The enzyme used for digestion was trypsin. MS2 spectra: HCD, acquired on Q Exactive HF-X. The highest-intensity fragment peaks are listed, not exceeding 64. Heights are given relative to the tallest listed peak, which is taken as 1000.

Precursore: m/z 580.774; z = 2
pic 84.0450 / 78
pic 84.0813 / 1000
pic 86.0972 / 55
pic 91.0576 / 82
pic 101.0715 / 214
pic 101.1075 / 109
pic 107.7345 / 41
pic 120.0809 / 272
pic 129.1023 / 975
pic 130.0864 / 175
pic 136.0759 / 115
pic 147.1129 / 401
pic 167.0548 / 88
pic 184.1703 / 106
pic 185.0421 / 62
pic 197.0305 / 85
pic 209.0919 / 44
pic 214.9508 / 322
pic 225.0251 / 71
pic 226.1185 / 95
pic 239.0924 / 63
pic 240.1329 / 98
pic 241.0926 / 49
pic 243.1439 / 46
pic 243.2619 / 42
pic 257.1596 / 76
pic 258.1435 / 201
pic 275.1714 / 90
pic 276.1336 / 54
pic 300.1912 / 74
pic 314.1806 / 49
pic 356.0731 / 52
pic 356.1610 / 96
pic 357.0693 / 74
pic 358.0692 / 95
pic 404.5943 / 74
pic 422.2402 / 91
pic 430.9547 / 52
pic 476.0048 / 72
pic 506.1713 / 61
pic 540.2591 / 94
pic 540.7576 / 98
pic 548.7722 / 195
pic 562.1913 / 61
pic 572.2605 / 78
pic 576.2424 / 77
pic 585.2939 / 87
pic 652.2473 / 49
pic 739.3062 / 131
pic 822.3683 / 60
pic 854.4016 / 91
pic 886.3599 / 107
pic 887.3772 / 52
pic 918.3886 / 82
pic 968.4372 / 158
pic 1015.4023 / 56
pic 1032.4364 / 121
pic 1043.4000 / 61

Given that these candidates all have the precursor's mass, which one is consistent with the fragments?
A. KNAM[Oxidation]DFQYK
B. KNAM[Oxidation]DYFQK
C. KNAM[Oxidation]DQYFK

Answer: B
How many b and y ions does each candidate match? 7 for A, 11 for B and 7 for C.

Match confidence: very strong
Peak labels:
84.0450 → immonium Q-NH3
84.0813 → immonium K-NH3
101.0715 → immonium Q
101.1075 → a1+
120.0809 → immonium F
129.1023 → y1-H2O+
130.0864 → y1-NH3+
136.0759 → immonium Y
147.1129 → y1+
226.1185 → b2-NH3+
243.1439 → b2+
257.1596 → y2-H2O+
258.1435 → y2-NH3+
275.1714 → y2+
314.1806 → b3+
422.2402 → y3+
548.7722 → precursor-CH4SO++
572.2605 → precursor-NH3++
576.2424 → b5+
585.2939 → y4+
739.3062 → b6+
822.3683 → b7-CH4SO+
854.4016 → y7-CH4SO+
886.3599 → b7+
918.3886 → y7+
968.4372 → y8-CH4SO+
1015.4023 → y8-NH3+
1032.4364 → y8+